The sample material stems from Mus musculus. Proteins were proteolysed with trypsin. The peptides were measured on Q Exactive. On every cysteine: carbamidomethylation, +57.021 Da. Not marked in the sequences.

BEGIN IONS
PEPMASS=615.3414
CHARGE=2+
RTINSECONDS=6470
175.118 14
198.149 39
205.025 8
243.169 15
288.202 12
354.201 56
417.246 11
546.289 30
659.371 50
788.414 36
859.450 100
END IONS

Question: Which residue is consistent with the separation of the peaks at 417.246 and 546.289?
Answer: The gap is 129.043, which matches glutamate (E), residue mass 129.043.

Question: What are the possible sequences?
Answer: AKELELEEIR, probability 99%

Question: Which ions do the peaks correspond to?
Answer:
175.118,y1 +R
288.202,y2 +I
417.246,y3 +E
546.289,y4 +E
659.371,y5 +L
788.414,y6 +E

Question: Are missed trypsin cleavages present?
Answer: 1, namely after K2.

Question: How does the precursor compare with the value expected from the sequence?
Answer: By calculation the m/z is 615.3404, which means an error of +1.6 ppm.

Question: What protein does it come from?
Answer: Leucine-rich repeat and coiled-coil domain-containing protein 1 (Lrrcc1, Q69ZB0), residues 882 to 891.